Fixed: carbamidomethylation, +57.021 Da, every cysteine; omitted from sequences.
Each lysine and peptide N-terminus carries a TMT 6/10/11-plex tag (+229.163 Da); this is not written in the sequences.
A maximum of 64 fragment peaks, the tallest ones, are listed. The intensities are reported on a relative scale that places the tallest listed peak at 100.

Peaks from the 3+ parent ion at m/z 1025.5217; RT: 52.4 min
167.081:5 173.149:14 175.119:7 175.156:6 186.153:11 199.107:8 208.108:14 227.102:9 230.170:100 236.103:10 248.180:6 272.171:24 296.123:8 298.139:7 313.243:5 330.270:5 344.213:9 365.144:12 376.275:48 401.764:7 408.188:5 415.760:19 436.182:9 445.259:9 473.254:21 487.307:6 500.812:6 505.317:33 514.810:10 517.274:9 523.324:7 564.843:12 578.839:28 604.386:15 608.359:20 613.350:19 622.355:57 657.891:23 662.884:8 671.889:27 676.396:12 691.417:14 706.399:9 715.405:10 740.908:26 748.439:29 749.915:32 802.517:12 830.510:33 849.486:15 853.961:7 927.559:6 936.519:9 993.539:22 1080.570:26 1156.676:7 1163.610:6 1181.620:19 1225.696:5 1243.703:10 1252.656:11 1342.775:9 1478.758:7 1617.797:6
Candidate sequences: {"NEKPTQSVSS(+79.97)PEATSGSTGSVEK": "85%", "NEKPTQSVS(+79.97)SPEATSGSTGSVEK": "15%"}
Mods: phosphorylation on S10; Elemental formula: C117[13C]12H216N30[15N]3O50P; Monoisotopic mass: 3073.5425 Da; Bond coverage: 21 of 22; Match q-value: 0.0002; Source protein: Histone-lysine N-methyltransferase NSD3 (NSD3, Q9BZ95); Location: 552-574; Precursor neutral mass: 3073.543 Da
Labelled peaks for the first candidate:
mz,ion
230.170,tag ion
622.355,b7^2
376.275,y1
505.317,y2
830.510,b3
749.915,b10-98^2
748.439,y5
578.839,b6^2
671.889,b8^2
1080.570,y9
993.539,y8
473.254,b2
415.760,b3^2
1181.620,y10
613.350,b7-18^2
604.386,y3
849.486,y6
691.417,y4
802.517,a3
1252.656,y11
715.405,b9^2
1243.703,b7
514.810,b5^2
706.399,b9-18^2
936.519,y7
227.102,internal-PE
445.259,a2
1342.775,b8
344.213,b1
199.107,internal-PT
662.884,b8-18^2
298.139,internal-PEA
1156.676,b6
1478.758,y13
927.559,b4
1163.610,y10-18
487.307,y2-18
1225.696,b7-18

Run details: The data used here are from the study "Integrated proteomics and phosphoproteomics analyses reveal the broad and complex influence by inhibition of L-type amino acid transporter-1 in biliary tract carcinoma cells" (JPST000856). The biological source of the sample is Homo sapiens. Conditions of this sample: strain: HuCCT1; material: biliary tract cancer cells; extract: IMAC phosphopeptide enrichment. Cleaved with trypsin. Analysis was carried out on Q Exactive.